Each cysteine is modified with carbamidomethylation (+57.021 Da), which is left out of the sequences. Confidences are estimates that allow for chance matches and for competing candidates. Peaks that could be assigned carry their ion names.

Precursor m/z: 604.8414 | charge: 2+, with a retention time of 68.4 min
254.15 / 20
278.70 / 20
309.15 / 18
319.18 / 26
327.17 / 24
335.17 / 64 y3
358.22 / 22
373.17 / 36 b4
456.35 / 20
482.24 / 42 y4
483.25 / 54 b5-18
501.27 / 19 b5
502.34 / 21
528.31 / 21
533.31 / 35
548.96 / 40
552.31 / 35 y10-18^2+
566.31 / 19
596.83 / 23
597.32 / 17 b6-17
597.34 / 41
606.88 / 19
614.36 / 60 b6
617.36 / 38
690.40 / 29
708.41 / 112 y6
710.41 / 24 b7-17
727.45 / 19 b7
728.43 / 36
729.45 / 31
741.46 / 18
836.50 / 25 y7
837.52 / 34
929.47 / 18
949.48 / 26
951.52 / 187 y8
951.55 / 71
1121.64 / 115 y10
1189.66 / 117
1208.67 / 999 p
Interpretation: SGIDKLLFGMK 0.99
PTMs: none; Elemental formula: C55H93N13O15S; Theoretical neutral mass: 1207.6635 Da; Error: +3.9 ppm; Matched intensity: 70%; Cleavages seen: 7 of 10; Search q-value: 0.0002; Measured neutral mass: 1207.668 Da

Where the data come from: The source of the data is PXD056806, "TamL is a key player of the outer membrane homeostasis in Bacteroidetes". Sample: Flavobacterium johnsoniae. Sample details: medium: CYE medium. The proteins were cleaved with trypsin. Acquisition was done on timsTOF Pro.